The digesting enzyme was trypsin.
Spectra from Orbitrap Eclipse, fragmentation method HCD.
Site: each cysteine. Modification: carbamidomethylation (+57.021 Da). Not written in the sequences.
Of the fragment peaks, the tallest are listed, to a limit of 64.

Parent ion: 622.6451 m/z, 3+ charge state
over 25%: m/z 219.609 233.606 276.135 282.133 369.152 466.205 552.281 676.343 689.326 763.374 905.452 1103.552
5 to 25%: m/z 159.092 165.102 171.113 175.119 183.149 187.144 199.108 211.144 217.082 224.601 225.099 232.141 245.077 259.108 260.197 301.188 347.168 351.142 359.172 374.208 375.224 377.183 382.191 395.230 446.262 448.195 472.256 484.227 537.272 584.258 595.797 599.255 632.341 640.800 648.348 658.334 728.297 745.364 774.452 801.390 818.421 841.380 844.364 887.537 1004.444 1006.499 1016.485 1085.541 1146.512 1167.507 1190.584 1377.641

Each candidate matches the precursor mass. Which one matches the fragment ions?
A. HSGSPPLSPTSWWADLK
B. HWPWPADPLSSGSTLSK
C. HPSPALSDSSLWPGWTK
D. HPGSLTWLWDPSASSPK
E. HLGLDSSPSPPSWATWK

Option A: HSGSPPLSPTSWWADLK. Matching b and y ions: 19 for A, 0 for B, 0 for C, 2 for D and 0 for E.

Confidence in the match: 99%
Peaks accounted for: y2+ 260.197, y3+ 375.224, y4+ 446.262, y5+ 632.341, y6+ 818.421, y7+ 905.452, y8+ 1006.499, y9+ 1103.552, y9++ 552.281, y10+ 1190.584, y10++ 595.797, b2+ 225.099, b4+ 369.152, b5+ 466.205, b5++ 233.606, b6++ 282.133, b7+ 676.343, b8+ 763.374, b8++ 382.191, y6-NH3+ 801.390, y9-H2O+ 1085.541, b4-H2O+ 351.142, b5-H2O+ 448.195, b5-H2O++ 224.601, b7-H2O+ 658.334, b8-H2O+ 745.364, a7+ 648.348, int(PT-CO) 171.113, int(PL-CO) 183.149, int(PT) 199.108, int(PL) 211.144, int(SPPL) 395.230, imm W 159.092